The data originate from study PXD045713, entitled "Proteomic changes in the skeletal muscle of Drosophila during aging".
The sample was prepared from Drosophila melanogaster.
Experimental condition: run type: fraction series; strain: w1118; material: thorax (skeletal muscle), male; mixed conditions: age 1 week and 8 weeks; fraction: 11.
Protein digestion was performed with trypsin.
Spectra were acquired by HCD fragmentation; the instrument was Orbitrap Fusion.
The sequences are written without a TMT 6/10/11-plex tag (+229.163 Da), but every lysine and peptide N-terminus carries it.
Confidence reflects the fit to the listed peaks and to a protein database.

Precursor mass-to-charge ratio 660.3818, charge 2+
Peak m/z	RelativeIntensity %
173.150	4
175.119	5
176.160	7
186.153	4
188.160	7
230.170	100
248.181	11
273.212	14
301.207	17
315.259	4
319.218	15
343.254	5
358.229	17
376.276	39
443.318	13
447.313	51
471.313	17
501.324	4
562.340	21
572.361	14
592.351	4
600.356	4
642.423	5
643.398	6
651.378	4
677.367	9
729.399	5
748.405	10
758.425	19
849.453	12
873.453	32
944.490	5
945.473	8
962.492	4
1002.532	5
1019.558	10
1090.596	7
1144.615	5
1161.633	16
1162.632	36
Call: AGLTADDAK [very strong, 99%]
PTMs: only the fixed ones | Mass error: -0.6 ppm | Explained intensity: 72% | Species: Drosophila melanogaster | Order not fixed by the main ion series: none
Identified fragments: 230.170 [intact tag]; 273.212 [a1]; 301.207 [b1]; 358.229 [b2]; 376.276 [y1]; 443.318 [a3]; 447.313 [y2]; 471.313 [b3]; 562.340 [y3]; 572.361 [b4]; 643.398 [b5]; 651.378 [parent-H2O^2+]; 677.367 [y4]; 748.405 [y5]; 758.425 [b6]; 849.453 [y6]; 873.453 [b7]; 944.490 [b8]; 1002.532 [y8-NH3]; 1019.558 [y8]